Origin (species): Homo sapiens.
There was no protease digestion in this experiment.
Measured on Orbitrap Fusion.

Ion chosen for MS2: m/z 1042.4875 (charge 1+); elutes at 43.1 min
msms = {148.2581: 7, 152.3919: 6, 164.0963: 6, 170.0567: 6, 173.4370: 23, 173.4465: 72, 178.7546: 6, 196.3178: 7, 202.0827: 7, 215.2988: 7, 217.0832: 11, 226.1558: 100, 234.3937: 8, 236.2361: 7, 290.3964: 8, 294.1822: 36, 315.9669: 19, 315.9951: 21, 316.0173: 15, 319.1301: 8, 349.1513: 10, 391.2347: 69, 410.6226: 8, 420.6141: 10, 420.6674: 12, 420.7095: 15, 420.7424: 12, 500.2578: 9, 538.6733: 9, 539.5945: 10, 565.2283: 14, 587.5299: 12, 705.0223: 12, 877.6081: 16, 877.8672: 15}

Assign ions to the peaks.
294.1822 → y2
391.2347 → y3
217.0832 → b2
565.2283 → b5
349.1513 → internal SNF

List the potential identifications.
SESNFSPKF
Confidence: highly likely, 95%

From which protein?
ADP-ribose pyrophosphatase, mitochondrial (NUDT9, Q9BW91), residues 116 to 124.

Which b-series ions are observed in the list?
b2 and b5.

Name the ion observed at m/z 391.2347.
That peak, m/z 391.2347, is y3: the last 3 residues (PKF), charge 1+.

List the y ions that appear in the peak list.
y2 and y3.